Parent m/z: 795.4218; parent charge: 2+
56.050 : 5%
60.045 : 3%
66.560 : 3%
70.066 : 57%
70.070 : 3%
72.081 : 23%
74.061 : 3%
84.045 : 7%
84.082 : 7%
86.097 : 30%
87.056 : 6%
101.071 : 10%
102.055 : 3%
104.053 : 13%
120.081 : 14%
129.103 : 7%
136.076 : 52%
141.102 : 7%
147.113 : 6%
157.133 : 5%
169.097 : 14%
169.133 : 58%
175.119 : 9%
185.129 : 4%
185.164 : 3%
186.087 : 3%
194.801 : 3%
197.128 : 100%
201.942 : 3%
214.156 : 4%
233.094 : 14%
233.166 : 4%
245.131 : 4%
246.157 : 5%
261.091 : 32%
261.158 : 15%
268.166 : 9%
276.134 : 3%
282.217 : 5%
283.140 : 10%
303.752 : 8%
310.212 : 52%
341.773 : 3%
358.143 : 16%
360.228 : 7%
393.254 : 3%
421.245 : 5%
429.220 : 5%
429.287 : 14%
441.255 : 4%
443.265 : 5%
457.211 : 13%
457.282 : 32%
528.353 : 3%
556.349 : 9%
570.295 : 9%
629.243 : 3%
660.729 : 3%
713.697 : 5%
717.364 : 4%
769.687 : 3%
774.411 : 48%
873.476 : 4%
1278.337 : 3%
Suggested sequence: MEPVIFVPGSSATVR
ID confidence: 99%
Mods: none
Chemical formula: C71H116N18O21S
Theoretical neutral mass: 1588.8283 Da
Explained intensity: 49%
Cleavages seen: 7 of 14
Explained peaks:
56.050 : 5% ?
60.045 : 3% immonium S
66.560 : 3% ?
70.066 : 57% immonium P
70.070 : 3% ?
72.081 : 23% immonium V
74.061 : 3% immonium T
84.045 : 7% immonium E-H2O
84.082 : 7% ?
86.097 : 30% immonium L/I
87.056 : 6% ?
101.071 : 10% ?
102.055 : 3% immonium E
104.053 : 13% immonium M
120.081 : 14% immonium F
129.103 : 7% ?
136.076 : 52% ?
141.102 : 7% ?
147.113 : 6% ?
157.133 : 5% ?
169.097 : 14% ?
169.133 : 58% ?
175.119 : 9% y1
185.129 : 4% ?
185.164 : 3% ?
186.087 : 3% ?
194.801 : 3% ?
197.128 : 100% ?
201.942 : 3% ?
214.156 : 4% ?
233.094 : 14% a2
233.166 : 4% ?
245.131 : 4% ?
246.157 : 5% ?
261.091 : 32% b2
261.158 : 15% ?
268.166 : 9% ?
276.134 : 3% ?
282.217 : 5% ?
283.140 : 10% ?
303.752 : 8% ?
310.212 : 52% int(PVI)
341.773 : 3% ?
358.143 : 16% b3
360.228 : 7% int(VIF)
393.254 : 3% ?
421.245 : 5% ?
429.220 : 5% ?
429.287 : 14% ?
441.255 : 4% ?
443.265 : 5% ?
457.211 : 13% b4
457.282 : 32% int(PVIF)
528.353 : 3% ?
556.349 : 9% int(PVIFV)
570.295 : 9% b5
629.243 : 3% ?
660.729 : 3% ?
713.697 : 5% ?
717.364 : 4% b6
769.687 : 3% ?
774.411 : 48% y8
873.476 : 4% y9
1278.337 : 3% ?

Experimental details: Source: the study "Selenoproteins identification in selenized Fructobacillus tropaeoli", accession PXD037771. Sample organism: Fructobacillus tropaeoli. Conditions of this sample: strain: CRL 2034; material: cell-free extract; medium: MRSf; time: 24 h growth; extract: size-exclusion chromatography selenium peak fraction, trypsin digest. The digestion used trypsin. Mass spectrometer: Q Exactive HF. Fragmentation method: HCD.